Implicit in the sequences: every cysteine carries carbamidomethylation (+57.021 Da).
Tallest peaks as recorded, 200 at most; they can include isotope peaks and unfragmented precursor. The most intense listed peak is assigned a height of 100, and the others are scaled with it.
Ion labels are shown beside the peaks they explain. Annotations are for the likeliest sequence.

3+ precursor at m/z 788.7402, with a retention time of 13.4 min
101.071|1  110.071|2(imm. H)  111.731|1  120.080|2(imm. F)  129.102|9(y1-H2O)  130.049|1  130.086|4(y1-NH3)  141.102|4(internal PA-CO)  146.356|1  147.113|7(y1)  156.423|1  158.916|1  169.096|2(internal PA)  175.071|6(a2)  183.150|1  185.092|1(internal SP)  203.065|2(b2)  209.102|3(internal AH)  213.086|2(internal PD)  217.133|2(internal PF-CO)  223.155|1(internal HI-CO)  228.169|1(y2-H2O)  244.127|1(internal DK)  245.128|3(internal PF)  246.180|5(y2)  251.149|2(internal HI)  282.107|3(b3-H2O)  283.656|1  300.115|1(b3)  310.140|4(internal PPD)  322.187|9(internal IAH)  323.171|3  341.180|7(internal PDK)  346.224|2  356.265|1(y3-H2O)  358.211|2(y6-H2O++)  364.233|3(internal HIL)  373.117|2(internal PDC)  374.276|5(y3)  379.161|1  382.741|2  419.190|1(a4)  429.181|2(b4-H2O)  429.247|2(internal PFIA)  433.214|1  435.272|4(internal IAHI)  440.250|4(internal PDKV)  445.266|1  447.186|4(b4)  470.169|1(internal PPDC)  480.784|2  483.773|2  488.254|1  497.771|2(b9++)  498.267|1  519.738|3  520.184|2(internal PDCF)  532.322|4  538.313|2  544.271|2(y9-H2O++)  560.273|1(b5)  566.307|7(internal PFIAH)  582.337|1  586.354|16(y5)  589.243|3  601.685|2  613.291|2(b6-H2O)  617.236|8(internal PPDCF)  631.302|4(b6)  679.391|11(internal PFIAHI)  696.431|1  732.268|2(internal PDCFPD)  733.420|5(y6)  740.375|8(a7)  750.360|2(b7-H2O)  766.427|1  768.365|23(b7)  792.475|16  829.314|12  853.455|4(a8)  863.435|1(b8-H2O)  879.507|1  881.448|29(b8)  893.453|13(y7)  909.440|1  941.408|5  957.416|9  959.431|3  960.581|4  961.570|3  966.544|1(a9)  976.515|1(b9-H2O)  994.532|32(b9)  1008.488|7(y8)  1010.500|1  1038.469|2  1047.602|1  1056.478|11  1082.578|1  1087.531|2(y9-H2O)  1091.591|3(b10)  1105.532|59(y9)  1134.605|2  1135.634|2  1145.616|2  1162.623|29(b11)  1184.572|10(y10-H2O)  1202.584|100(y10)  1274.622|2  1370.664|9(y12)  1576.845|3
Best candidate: DSPFIAHILPAPPDCFPDKVK (high)
Mods: only the fixed ones
Precursor mass error: +0.2 ppm

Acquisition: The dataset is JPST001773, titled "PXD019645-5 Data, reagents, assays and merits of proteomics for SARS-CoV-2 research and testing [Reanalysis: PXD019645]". The digest was prepared with trypsin. Tandem mass spectra were obtained on Orbitrap Fusion Lumos.